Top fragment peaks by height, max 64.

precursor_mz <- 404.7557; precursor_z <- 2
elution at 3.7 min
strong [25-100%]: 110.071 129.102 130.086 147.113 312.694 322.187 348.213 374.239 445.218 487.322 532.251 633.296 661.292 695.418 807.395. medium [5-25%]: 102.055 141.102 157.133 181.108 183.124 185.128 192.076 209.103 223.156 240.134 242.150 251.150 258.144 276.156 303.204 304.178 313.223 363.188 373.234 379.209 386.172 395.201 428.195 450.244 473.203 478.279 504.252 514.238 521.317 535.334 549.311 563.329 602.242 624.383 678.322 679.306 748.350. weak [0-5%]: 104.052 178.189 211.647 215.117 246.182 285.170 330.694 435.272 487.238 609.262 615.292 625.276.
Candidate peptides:
1. IAHLAGVK - 0.99
Error: +0.2 ppm
Explained intensity: 55%
Order taken from the database: none
Peaks accounted for: 110.071 is imm(H); 129.102 is y1-H2O; 130.086 is y1-NH3; 147.113 is y1; 157.133 is a2; 181.108 is AH-CO internal; 185.128 is b2; 209.103 is AH internal; 223.156 is HL-CO internal; 242.150 is LAG internal; 246.182 is y2; 251.150 is HL internal; 303.204 is y3; 304.178 is b3-H2O; 312.694 is y6(2+); 322.187 is b3; 348.213 is y7(2+); 374.239 is y4; 379.209 is HLAG internal; 435.272 is b4; 487.322 is y5; 535.334 is a6; 563.329 is b6; 624.383 is y6; 695.418 is y7

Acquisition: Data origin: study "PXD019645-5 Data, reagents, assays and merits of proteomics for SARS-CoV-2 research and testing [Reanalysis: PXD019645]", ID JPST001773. Cleaved with trypsin. For these measurements the instrument was Orbitrap Fusion Lumos.